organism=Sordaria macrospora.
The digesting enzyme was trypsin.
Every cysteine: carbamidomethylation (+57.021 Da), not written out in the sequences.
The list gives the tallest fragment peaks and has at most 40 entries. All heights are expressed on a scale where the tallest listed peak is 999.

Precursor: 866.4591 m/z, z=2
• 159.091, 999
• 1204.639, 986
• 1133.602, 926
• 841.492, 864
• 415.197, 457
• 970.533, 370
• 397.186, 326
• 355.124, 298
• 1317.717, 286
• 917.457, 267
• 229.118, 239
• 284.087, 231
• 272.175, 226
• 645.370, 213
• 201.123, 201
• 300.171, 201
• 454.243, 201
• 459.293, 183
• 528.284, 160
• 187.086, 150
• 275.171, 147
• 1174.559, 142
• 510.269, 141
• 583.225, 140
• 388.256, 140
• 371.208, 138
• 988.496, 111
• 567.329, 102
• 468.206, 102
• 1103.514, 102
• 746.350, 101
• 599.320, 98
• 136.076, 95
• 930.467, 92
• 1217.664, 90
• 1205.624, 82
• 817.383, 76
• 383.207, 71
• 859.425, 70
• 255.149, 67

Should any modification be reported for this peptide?
No, nothing to report.

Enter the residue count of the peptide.
Residue count: 15.

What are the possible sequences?
EVWLAYEPVWAIGAK, probability 0.99

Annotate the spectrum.
159.091: Imm-W
1204.639: y11
1133.602: y10
841.492: y8
415.197: b3
970.533: y9
397.186: b3-H2O
1317.717: y12
229.118: b2
272.175: internal WL-CO
645.370: y6
201.123: a2
300.171: internal WL
454.243: internal PVWA
459.293: y5
528.284: b4
275.171: y3
510.269: b4-H2O
388.256: y4
371.208: internal WLA
567.329: internal PVWAI
599.320: b5
136.076: Imm-Y
383.207: internal PVW

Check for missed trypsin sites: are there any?
No missed cleavages.

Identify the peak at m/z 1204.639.
Ion: y11. m/z: 1204.639. Corresponds to the last 11 residues (AYEPVWAIGAK), charge 1+.

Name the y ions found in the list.
y3, y4, y5, y6, y8, y9, y10, y11 and y12.